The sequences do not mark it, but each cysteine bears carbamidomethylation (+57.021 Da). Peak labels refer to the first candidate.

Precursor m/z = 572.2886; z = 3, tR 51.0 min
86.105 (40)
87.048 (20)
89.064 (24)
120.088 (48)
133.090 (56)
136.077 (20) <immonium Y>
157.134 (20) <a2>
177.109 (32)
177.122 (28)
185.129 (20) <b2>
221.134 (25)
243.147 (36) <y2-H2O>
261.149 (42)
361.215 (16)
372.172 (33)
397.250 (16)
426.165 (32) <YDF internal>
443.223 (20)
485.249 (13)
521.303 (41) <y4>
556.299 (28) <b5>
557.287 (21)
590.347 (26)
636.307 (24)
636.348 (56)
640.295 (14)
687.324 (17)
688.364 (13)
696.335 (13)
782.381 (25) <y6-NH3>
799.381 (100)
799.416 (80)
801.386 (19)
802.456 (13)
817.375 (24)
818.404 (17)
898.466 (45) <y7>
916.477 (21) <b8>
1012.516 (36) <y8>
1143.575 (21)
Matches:
1) ALEELFNVYDFLNK	0.90
PTMs: none
Chemical formula: C81H119N17O24
Precursor mass error: -10.1 ppm
Matched intensity: 27%
Cleavages seen: 6 of 13
Protein match: Methionine--tRNA ligase (metG, P56127)
Position in protein: 411-424
Precursor neutral mass: 1713.844 Da

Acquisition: The sample: organism: Helicobacter pylori. Protein digestion was performed with trypsin.